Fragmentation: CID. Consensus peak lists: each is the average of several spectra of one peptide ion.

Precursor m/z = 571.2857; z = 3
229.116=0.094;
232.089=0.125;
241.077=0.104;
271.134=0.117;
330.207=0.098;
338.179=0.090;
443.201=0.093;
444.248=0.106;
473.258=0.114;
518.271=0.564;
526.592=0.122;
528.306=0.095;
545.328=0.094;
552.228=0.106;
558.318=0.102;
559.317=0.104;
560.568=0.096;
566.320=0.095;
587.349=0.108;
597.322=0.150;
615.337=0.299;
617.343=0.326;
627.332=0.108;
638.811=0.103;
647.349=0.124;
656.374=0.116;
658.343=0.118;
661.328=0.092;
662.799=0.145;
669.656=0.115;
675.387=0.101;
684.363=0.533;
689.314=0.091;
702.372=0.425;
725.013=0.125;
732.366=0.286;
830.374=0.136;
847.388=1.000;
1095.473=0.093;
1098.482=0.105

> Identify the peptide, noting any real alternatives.
SPIFLGSYDDVEEIK [very strong]

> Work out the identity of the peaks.
229.116  int VE
518.271  y4
528.306  int PIFLG
558.318  b5
587.349  a6
597.322  b6-H2O
615.337  b6
617.343  y5
684.363  b7-H2O
702.372  b7
732.366  y6
830.374  y7-NH3
847.388  y7
1095.473  b10

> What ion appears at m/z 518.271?
m/z 518.271 is identified as y4, representing the last 4 residues (EEIK), charge 1+.

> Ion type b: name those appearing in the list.
b5, b6, b7 and b10.

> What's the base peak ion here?
Ion y7 is the peak at m/z 847.388: the last 7 residues (DDVEEIK), charge 1+.